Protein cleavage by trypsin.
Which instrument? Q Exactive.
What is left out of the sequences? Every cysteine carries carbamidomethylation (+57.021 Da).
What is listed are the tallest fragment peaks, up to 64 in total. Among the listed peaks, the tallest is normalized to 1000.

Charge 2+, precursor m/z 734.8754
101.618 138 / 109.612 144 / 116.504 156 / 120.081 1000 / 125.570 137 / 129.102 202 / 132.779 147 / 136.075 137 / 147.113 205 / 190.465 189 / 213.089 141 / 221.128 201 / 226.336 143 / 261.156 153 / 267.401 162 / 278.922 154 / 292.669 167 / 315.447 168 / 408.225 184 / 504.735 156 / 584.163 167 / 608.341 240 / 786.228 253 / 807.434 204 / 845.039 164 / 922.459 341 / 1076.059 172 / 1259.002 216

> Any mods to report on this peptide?
None to report.

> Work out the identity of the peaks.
[(147.113, "y1 +K"), (261.156, "y2 +N"), (408.225, "y3 +F"), (608.341, "y5 +SL"), (807.434, "y7 +AQ"), (922.459, "y8 +D"), (129.102, "y1-H2O"), (120.081, "imm(F)")]

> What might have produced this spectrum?
LGFTQDAQSLFNK (high, 99%)

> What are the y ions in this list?
y1, y2, y3, y5, y7 and y8.